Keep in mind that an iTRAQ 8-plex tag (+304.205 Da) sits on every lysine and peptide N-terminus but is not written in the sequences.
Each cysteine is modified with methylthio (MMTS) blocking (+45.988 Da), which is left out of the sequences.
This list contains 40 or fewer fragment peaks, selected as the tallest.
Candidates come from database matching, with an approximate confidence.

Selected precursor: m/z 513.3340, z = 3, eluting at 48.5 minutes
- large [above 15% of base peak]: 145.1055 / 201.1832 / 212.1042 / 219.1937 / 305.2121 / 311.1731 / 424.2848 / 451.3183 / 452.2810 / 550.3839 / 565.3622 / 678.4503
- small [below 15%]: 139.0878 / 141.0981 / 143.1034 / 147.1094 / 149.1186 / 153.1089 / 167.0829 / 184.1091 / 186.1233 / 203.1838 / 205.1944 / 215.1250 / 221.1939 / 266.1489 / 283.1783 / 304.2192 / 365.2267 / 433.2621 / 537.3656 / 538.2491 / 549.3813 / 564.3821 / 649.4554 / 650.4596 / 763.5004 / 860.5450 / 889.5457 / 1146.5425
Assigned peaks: 184.1091 = int PN-CO, 212.1042 = int PN, 305.2121 = tag ion, 311.1731 = int PNV, 424.2848 = a1+, 451.3183 = y1+, 452.2810 = b1+, 537.3656 = a2+, 550.3839 = y2+, 565.3622 = b2+, 649.4554 = y3+, 650.4596 = a3+, 678.4503 = b3+, 763.5004 = y4+, 860.5450 = y5+, 889.5457 = b5+
Rank 1: FIIPNVVK [very strong]
Modified residues: only the fixed ones
Chemical formula: C60[13C]14H124N16[15N]2O16
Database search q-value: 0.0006
Observed mass: 1536.980 Da

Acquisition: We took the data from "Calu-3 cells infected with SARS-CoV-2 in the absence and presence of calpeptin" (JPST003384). The material is from Homo sapiens. Experimental condition: strain: Calu-3; material: cells. enzyme=trypsin. Mass spectrometer: TripleTOF 5600.